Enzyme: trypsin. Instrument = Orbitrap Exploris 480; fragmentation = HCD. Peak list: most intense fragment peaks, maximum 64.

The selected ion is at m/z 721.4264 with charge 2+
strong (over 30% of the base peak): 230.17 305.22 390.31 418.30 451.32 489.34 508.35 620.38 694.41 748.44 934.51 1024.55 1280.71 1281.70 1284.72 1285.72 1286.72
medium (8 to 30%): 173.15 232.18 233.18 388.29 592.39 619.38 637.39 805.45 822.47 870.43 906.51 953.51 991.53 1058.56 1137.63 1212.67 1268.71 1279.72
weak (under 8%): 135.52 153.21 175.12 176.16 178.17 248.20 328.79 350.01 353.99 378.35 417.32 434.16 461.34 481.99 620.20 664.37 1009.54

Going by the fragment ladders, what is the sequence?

From precursor m/z 721.4264 and charge 2+, the neutral mass comes to 1440.838 Da.

For the y series, read from the C-terminus and start from water plus a proton (19.018):
y1 451.32: +432.30 = K(+304.21)
y2 508.35: +57.03 = G
y3 637.39: +129.04 = E
y4 694.41: +57.02 = G
y5 822.47: +128.06 = Q
y6 953.51: +131.04 = M
y7 1024.55: +71.04 = A
Spacing between the final y ion and MH+: 417.30 = L/I with the terminal +304.21

b ladder, read from the N-terminal end, beginning with a proton (1.007):
b1 418.30: +417.29 = L/I with the terminal +304.21
b2 489.34: +71.04 = A
b3 620.38: +131.04 = M
b4 748.44: +128.06 = Q
b ion 934.51: +186.07 = a mass that would fit W, or A + D, or E + G
b ion 991.53: +57.02 = G
The gap from the last b ion to the whole peptide (MH+, less water) is 432.30, which corresponds to K(+304.21)

(+304.21)-IAMQGEGK(+304.21) matches; calculated mass 1440.826 Da. Note that the steps do not separate L from I.

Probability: 99%
Peak labels: {"305.22": "intact tag", "390.31": "a1", "418.30": "b1", "451.32": "y1", "461.34": "a2", "489.34": "b2", "508.35": "y2", "592.39": "a3", "619.38": "y3-H2O", "620.38": "b3", "637.39": "y3", "694.41": "y4", "748.44": "b4", "822.47": "y5", "906.51": "a6", "934.51": "b6", "953.51": "y6", "991.53": "b7", "1024.55": "y7"}